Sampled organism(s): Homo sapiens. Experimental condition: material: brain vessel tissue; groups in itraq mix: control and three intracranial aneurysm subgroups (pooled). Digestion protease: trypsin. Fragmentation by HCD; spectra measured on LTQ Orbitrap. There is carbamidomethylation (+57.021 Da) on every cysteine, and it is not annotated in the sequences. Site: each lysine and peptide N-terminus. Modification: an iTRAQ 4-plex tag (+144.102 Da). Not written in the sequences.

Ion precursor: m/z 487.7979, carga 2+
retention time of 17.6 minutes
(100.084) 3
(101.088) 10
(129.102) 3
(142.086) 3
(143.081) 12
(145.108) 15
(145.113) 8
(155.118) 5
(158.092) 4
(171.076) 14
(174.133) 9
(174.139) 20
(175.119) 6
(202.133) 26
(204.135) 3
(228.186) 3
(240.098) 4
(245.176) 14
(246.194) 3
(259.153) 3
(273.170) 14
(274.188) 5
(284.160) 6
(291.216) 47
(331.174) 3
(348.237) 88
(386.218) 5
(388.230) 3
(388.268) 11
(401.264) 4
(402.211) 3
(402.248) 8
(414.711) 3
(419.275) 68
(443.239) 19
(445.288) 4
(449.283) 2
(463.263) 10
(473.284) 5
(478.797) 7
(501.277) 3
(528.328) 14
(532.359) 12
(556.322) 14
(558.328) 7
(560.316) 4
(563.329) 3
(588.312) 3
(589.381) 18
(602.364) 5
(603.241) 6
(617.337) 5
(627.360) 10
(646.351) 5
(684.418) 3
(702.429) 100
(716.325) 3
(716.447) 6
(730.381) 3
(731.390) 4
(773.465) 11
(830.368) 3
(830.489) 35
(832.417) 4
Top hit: GAP(ox)GLAGK (0.90)
Modifications: oxidation on P3 | Explained intensity: 68% | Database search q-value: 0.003 | Protein match: Collagen alpha-2(VI) chain (COL6A2, P12110) | Location: 319-326 | Organism: Homo sapiens | Order not fixed by the main ion series: none
Labelled peaks: 291.216 (y1 +K) | 348.237 (y2 +G) | 419.275 (y3 +A) | 532.359 (y4 +L) | 589.381 (y5 +G) | 702.429 (y6 +P(ox)) | 773.465 (y7 +A) | 202.133 (b1 +G) | 273.170 (b2 +A) | 386.218 (b3 +P(ox)) | 443.239 (b4 +G) | 556.322 (b5 +L) | 627.360 (b6 +A) | 274.188 (y1-NH3) | 401.264 (y3-H2O) | 402.248 (y3-NH3) | 245.176 (a2) | 528.328 (a5) | 478.797 (precursor-H2O++) | 143.081 (int P(ox)G-CO) | 171.076 (int P(ox)G) | 284.160 (int P(ox)GL)